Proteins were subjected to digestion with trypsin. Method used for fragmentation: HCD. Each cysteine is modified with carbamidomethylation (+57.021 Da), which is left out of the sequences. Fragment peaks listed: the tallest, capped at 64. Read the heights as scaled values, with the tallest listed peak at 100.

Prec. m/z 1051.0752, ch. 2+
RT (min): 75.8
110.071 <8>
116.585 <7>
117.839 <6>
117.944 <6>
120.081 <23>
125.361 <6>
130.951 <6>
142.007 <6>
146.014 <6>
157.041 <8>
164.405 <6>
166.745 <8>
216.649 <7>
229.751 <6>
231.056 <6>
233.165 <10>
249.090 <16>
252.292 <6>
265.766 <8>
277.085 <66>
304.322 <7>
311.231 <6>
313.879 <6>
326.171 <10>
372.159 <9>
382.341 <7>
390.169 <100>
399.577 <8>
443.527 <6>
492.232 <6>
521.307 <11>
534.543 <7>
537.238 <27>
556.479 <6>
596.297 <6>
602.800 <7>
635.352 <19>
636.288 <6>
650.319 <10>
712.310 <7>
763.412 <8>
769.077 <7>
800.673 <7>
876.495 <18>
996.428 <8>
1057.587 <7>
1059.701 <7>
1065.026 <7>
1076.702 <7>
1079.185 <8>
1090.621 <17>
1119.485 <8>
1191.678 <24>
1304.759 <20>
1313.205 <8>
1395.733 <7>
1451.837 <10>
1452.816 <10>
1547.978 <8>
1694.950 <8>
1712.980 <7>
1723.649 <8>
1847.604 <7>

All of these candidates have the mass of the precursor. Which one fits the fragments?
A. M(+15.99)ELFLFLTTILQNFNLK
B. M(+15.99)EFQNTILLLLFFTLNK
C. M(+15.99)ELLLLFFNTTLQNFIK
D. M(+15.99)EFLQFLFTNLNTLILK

Selected: A, M(+15.99)ELFLFLTTILQNFNLK.

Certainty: almost certain, 99%
Annotated peaks: 521.307 is y4, 635.352 is y5, 763.412 is y6, 876.495 is y7, 1090.621 is y9, 1191.678 is y10, 1304.759 is y11, 1451.837 is y12, 277.085 is b2, 390.169 is b3, 537.238 is b4, 650.319 is b5, 1694.950 is y14-NH3, 326.171 is b3-CH4SO, 372.159 is b3-H2O, 249.090 is a2, 120.081 is immonium F